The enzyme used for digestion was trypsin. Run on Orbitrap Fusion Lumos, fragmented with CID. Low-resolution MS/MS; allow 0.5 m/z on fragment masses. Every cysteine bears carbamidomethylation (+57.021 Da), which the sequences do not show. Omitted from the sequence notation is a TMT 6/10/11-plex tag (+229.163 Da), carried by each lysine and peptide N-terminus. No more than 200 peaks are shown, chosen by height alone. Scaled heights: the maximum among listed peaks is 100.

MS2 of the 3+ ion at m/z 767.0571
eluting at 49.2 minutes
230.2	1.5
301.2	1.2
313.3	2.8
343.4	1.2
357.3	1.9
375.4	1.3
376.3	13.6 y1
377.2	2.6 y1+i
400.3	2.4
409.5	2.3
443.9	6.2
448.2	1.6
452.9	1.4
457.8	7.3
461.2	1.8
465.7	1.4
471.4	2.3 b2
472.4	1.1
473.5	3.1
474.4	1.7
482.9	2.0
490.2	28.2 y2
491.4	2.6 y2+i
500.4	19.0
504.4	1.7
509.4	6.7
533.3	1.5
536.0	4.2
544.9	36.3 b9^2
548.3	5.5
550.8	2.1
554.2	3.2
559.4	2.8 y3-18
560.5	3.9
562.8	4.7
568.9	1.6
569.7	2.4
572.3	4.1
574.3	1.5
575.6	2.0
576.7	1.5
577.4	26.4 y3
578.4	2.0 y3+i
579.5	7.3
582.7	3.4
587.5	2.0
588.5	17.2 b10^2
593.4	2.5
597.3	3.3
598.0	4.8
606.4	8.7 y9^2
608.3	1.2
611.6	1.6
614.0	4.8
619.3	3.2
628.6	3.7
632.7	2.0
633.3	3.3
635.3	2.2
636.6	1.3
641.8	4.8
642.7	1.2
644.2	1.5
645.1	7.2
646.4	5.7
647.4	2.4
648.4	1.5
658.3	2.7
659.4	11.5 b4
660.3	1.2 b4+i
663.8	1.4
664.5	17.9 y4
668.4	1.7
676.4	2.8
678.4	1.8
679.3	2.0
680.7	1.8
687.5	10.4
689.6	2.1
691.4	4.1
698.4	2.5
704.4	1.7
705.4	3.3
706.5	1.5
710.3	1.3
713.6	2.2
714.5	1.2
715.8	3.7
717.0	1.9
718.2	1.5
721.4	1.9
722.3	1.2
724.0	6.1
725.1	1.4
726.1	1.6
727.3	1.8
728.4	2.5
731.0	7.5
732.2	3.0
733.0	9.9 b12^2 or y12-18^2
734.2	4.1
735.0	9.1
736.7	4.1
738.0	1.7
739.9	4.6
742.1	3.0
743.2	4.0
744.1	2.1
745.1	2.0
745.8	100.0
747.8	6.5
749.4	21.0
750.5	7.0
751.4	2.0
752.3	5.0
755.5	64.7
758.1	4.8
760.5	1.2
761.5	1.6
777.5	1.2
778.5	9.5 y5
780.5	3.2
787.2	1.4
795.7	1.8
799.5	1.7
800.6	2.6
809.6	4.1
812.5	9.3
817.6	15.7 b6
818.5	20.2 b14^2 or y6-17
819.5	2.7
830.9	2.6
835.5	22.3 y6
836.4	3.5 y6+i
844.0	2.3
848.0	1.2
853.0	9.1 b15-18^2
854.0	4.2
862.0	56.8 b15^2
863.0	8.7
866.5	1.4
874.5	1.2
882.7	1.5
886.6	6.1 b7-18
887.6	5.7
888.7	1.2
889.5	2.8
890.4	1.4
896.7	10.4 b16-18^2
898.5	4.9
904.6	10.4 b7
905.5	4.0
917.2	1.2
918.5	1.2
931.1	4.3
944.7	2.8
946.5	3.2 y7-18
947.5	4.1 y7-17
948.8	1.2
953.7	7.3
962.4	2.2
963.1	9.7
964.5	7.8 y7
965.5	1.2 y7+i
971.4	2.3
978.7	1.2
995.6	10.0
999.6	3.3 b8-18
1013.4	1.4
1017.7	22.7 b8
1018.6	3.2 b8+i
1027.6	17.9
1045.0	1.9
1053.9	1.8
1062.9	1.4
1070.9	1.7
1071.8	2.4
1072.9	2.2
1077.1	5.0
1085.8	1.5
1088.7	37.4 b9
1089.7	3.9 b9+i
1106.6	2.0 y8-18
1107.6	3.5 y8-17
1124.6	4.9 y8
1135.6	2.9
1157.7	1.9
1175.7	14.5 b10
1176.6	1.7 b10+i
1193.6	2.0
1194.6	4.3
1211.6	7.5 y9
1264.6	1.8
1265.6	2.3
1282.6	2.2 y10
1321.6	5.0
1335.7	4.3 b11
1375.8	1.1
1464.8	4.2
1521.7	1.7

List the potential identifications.
LQTSSASLASCEGNSSNK - 0.99

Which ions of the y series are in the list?
y1, y2, y3, y4, y5, y6, y7, y8, y9 and y10.